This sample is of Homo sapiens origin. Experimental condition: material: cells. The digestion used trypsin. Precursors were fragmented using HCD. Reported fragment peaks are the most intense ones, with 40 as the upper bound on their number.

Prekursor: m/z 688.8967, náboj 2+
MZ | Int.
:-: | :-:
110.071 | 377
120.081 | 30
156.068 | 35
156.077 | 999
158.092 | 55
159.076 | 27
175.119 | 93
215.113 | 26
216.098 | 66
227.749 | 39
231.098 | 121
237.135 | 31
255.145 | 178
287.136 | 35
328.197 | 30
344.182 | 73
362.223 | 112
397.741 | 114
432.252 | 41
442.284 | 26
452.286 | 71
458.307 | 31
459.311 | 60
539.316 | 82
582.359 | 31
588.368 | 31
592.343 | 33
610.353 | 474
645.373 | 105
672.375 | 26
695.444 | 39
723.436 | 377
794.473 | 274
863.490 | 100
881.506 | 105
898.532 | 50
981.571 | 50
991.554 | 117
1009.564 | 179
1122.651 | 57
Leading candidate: [+304.2071]-FSAIASQLVH (99%)
Molecular formula: C57[13C]7H102N14[15N]2O17
Theoretical neutral mass: 1375.7784 Da
Protein: Kinesin-like protein KIF20A (KIF20A, O95235)
Position in protein: 500-509
Termini: one end was not made by the enzyme
Assignments:
156.08	y1
610.35	b3
723.44	b4
110.07	immonium H
794.47	b5
1009.56	b7
255.15	y2
991.55	b7-H2O
881.51	b6
863.49	b6-H2O
539.32	b2
452.29	b1
216.10	int SQ
1122.65	b8
981.57	a7
695.44	a4
287.14	int ASQ
592.34	b3-H2O
582.36	a3
237.14	y2-H2O
120.08	immonium F
159.08	int SA